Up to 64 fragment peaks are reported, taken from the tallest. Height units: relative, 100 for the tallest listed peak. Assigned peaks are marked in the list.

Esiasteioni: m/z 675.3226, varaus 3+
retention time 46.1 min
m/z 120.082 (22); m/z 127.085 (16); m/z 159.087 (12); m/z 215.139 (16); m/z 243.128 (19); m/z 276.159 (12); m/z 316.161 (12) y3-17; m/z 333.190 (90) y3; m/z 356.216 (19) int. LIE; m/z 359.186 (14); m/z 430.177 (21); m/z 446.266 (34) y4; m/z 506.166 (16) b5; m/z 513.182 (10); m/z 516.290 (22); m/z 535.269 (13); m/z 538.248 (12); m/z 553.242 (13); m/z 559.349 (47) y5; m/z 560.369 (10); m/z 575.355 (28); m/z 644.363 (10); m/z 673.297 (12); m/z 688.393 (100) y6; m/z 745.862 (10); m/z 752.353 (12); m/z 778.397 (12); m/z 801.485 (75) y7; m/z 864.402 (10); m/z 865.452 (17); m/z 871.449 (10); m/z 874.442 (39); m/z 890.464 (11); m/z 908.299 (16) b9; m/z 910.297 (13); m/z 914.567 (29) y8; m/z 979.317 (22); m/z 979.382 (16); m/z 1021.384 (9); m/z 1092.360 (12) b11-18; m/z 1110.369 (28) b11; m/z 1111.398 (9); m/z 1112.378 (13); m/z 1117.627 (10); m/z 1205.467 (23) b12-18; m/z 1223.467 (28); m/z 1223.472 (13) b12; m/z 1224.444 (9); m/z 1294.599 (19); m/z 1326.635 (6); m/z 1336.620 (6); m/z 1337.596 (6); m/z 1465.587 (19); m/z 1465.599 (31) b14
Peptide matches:
1. AMDGMGTDEAMLIEILGTR, probability 0.45
2. AMDGMGTDEAMIIEILGTR, probability 0.45
The I/L forms fit the peaks equally well.
Neutral mass: 2022.946 Da

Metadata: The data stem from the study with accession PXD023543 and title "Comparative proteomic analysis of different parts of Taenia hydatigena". Derived from Taenia hydatigena. Proteins were proteolysed with trypsin. The peptides were measured on TripleTOF 5600.